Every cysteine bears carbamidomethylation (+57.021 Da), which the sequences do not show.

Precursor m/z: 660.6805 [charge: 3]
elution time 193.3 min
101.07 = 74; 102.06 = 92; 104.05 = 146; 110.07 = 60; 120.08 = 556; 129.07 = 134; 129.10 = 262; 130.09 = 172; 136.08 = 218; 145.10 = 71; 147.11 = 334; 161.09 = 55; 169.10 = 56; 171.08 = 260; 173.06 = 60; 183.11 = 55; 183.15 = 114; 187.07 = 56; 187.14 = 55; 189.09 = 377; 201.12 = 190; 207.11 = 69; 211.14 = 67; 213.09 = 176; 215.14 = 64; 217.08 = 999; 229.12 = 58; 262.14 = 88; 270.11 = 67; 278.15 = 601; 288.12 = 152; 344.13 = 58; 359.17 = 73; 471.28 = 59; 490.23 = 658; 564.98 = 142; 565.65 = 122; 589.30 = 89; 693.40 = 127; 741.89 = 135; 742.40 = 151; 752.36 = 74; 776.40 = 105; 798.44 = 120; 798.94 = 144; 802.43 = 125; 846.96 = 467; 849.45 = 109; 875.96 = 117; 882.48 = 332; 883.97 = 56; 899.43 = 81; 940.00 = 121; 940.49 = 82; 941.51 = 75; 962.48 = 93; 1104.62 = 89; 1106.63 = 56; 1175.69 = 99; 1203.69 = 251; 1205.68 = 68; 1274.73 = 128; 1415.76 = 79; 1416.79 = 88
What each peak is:
| m/z | ion |
|---|---|
| 147.11 | y1 |
| 278.15 | y2 |
| 490.23 | y4 |
| 589.30 | y5 |
| 752.36 | y6 |
| 899.43 | y7 |
| 741.89 | y12²⁺ |
| 798.44 | y13²⁺ |
| 846.96 | y14²⁺ |
| 564.98 | y14³⁺ |
| 882.48 | y15²⁺ |
| 940.00 | y16²⁺ |
| 217.08 | b2 |
| 288.12 | b3 |
| 129.10 | y1-H2O |
| 130.09 | y1-NH3 |
| 270.11 | b3-H2O |
| 189.09 | a2 |
| 169.10 | internal AP |
| 183.11 | internal SI-H2O |
| 183.15 | internal PL-CO |
| 187.07 | internal DA |
| 201.12 | internal SI |
| 211.14 | internal PL |
| 213.09 | internal PD |
| 344.13 | internal PDM |
| 104.05 | imm M |
| 120.08 | imm F |
| 136.08 | imm Y |
| 742.40 | y12²⁺+i |
| 798.94 | y13²⁺+i |
Proposed sequence: TDAPLNIRSIFYVPDMK (99%)
Elemental formula: C90H142N22O26S
Error: +0.5 ppm
Explained intensity: 70%
Cleavages seen: 11 of 16
Protein: Heat shock protein 75 kDa, mitochondrial (TRAP1, Q12931)
Species: Homo sapiens
Precursor neutral mass: 1979.020 Da

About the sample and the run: The sample is from Homo sapiens. Experimental condition: method: Q Exactive, LC-MS/MS. Cleaved with trypsin. Ions fragmented via HCD.